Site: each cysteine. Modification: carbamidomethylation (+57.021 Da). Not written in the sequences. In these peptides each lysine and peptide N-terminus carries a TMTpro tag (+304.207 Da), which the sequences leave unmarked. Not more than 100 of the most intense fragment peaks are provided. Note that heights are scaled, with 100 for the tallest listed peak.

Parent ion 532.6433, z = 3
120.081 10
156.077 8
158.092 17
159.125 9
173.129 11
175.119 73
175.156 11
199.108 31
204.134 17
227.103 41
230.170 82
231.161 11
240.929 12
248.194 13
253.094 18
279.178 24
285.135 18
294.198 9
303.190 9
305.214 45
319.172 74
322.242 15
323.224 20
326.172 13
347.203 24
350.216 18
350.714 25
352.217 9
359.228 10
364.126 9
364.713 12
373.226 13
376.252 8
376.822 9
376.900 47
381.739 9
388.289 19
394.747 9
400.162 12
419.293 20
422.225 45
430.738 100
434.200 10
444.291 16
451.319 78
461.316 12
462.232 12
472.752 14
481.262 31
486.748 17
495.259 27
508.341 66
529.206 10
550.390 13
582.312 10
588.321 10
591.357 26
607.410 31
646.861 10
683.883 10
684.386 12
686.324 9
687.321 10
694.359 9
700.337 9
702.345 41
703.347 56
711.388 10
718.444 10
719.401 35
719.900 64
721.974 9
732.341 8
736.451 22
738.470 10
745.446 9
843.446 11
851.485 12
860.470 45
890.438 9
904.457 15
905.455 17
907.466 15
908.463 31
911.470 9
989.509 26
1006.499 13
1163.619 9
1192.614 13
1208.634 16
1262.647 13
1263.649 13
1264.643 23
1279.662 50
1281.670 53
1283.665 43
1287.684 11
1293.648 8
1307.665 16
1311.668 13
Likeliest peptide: RFHDEVGK (secure)
Mods: only the fixed ones
Chemical formula: C59[13C]14H116N16[15N]4O19
Mass error: +0.3 ppm
Explained intensity: 30%
Precursor neutral mass: 1594.908 Da
Order not fixed by the main ion series: F2-H3
Labelled peaks:
ion	m/z
b4^2	430.738
y1	451.319
y2	508.341
b4	860.470
b4-NH3^2	422.225
whole tag	305.214
y3	607.410
b5^2	495.259
b2-NH3	591.357
b5	989.509
y4	736.451
b5-NH3^2	486.748
b3^2	373.226
y5	851.485
b1	461.316
b3-NH3^2	364.713
int(FHD)	400.162
b1^2	231.161
b4-NH3	843.446
F immonium	120.081
int(FHDE)	529.206
y4-H2O	718.444
b3	745.446

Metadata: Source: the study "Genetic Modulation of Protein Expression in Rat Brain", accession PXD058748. Taxonomy: Rattus norvegicus. The sample: material: whole brain. Protease for the digest: trypsin. Instrument used: Orbitrap Fusion. Fragmentation used: HCD.